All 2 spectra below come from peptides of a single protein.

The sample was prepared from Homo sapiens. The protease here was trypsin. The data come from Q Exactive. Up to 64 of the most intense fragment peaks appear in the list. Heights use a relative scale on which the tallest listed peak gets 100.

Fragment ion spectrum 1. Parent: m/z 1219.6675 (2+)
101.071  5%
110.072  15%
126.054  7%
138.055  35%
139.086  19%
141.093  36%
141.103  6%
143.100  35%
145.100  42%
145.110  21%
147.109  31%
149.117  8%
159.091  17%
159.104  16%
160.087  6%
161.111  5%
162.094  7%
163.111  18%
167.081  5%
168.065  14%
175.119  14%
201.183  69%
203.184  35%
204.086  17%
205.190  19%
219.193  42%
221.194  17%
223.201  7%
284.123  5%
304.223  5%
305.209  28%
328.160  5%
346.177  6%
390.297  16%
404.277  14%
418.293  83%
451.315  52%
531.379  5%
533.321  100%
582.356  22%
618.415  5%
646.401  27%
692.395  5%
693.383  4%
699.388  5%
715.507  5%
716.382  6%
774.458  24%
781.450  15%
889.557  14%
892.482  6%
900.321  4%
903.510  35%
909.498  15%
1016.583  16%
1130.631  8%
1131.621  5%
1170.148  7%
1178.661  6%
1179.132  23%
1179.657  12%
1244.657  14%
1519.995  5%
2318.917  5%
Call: (+304.21)-LDLQEINNWVQAQMK(+304.21)
Match probability: 0.99
Ion assignments: imm Q at 101.07; imm W at 159.09; cleaved tag at 305.21; int. QAQ at 328.16; a1+ at 390.30; b1+ at 418.29; y1+ at 451.32; b2+ at 533.32; y2+ at 582.36; a3+ at 618.42; b3+ at 646.40; y3-NH3+ at 693.38; b4+ at 774.46; y4+ at 781.45; y5-NH3+ at 892.48; b5+ at 903.51; y5+ at 909.50; b6+ at 1016.58; b7+ at 1130.63; b8+ at 1244.66

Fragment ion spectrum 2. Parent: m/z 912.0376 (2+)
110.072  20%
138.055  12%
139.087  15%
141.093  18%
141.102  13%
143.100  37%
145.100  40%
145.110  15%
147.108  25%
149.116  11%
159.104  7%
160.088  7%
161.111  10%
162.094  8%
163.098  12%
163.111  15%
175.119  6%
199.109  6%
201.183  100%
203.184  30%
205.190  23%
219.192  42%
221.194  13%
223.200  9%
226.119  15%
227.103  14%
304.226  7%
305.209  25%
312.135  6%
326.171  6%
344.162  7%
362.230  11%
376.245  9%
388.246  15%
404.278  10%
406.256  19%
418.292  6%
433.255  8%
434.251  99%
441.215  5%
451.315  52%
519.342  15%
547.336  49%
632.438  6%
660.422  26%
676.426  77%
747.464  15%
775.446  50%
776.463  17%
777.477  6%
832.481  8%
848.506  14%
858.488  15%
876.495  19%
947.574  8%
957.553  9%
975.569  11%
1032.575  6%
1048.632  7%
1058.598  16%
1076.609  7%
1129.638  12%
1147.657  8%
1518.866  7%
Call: (+304.21)-ELLDTVTAPQK(+304.21)
Match probability: 0.99
Ion assignments: int. PQ at 226.12; cleaved tag at 305.21; a1+ at 406.26; b1+ at 434.25; y1+ at 451.32; a2+ at 519.34; b2+ at 547.34; b3+ at 660.42; y3+ at 676.43; y4+ at 747.46; b4+ at 775.45; y5+ at 848.51; b5-H2O+ at 858.49; b5+ at 876.50; y6+ at 947.57; b6-H2O+ at 957.55; b6+ at 975.57; y7+ at 1048.63; b7-H2O+ at 1058.60; b7+ at 1076.61; b8-H2O+ at 1129.64; b8+ at 1147.66

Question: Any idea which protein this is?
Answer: Pigment epithelium-derived factor (SERPINF1, P36955).

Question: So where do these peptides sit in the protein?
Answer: ELLDTVTAPQK (124-134), LDLQEINNWVQAQMK (175-189).

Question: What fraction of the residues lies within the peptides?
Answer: 26 of 418 residues; coverage 6%.